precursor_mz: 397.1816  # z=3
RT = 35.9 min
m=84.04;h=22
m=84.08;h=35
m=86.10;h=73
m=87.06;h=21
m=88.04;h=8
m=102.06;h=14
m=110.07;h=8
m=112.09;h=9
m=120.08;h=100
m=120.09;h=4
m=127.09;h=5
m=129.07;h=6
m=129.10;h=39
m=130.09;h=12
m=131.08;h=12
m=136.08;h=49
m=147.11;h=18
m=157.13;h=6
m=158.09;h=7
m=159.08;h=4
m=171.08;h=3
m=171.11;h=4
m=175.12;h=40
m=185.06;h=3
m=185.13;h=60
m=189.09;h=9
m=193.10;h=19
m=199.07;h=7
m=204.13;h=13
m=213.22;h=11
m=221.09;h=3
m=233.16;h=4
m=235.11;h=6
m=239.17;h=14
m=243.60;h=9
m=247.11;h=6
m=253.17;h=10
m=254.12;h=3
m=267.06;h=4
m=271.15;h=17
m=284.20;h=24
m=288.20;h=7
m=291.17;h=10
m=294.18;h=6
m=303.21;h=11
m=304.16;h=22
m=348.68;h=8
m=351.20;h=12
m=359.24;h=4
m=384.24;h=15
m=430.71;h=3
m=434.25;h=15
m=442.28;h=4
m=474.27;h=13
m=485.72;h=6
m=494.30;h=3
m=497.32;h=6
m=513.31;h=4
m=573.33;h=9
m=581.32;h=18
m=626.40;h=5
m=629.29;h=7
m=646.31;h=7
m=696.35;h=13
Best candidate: NSEYDFMKR
Confidence: almost certain, 99%
Modifications: none
Molecular formula: C51H76N14O17S
Error: -0.3 ppm
Share of listed intensity explained: 42%
Backbone bonds with an ion: 5 of 8
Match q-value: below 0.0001
Peak annotations: 84.04 is Imm-E-H2O | 84.08 is Imm-K-NH3 | 87.06 is a1 | 88.04 is Imm-D | 102.06 is Imm-E | 112.09 is Imm-R-NH3 | 120.08 is Imm-F | 136.08 is Imm-Y | 158.09 is y1-NH3 | 175.12 is y1 | 185.06 is b2-NH3 | 291.17 is y4^2 | 303.21 is y2 | 348.68 is y5^2 | 434.25 is y3 | 485.72 is y7-H2O^2 | 581.32 is y4 | 696.35 is y5

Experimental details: The specimen is from Dreissena polymorpha. Proteins were cut into peptides with trypsin. What were the spectra measured on? Q Exactive HF.